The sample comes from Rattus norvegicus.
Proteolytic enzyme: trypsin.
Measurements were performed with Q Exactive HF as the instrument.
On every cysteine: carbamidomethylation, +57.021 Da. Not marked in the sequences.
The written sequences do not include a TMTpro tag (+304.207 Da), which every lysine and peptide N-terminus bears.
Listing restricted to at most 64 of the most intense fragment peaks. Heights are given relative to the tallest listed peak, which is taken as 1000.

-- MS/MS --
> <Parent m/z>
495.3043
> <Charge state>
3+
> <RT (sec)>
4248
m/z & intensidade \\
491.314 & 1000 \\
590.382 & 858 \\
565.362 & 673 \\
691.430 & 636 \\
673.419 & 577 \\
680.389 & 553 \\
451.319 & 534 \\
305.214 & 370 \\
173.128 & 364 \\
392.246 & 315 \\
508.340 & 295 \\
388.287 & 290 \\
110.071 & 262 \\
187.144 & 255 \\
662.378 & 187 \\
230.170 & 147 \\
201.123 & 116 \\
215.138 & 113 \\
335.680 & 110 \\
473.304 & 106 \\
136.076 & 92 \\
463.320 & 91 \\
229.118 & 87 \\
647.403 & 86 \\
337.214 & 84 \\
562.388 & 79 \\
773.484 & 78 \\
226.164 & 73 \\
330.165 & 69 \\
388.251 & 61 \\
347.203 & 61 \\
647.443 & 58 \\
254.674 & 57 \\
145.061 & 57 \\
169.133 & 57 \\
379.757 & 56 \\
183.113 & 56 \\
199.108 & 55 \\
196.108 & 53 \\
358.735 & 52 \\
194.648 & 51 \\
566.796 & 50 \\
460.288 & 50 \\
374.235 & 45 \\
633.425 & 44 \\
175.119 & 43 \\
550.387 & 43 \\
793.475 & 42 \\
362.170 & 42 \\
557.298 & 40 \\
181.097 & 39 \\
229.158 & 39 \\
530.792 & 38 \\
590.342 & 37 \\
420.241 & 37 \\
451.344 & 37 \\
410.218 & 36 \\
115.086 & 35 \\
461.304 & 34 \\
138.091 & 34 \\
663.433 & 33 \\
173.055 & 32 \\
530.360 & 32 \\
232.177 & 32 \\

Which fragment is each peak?
y1 +K: 451.319
y1++: 226.164
y2 +G: 508.340
y2++: 254.674
y3 +G: 565.362
y4 +D: 680.389
y5 +L: 793.475
b1 +S: 392.246
b2 +V: 491.314
b3 +V: 590.382
b4 +T: 691.430
y4-H2O: 662.378
b2-H2O: 473.304
b4-H2O: 673.419
a2: 463.320
a3: 562.388
a4: 663.433
int(DG-CO): 145.061
int(DG): 173.055
int(VT-CO): 173.128
int(VT-H2O): 183.113
int(TL-CO): 187.144
int(VT): 201.123
int(TL): 215.138
int(LD): 229.118
int(TLD): 330.165
tag ion: 305.214

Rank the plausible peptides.
* SVVTLDGGK: 99%

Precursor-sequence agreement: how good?
Error +0.5 ppm vs. calculated m/z 495.3040.

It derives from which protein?
Fatty acid-binding protein, heart (Fabp3, P07483), residues 83 to 91.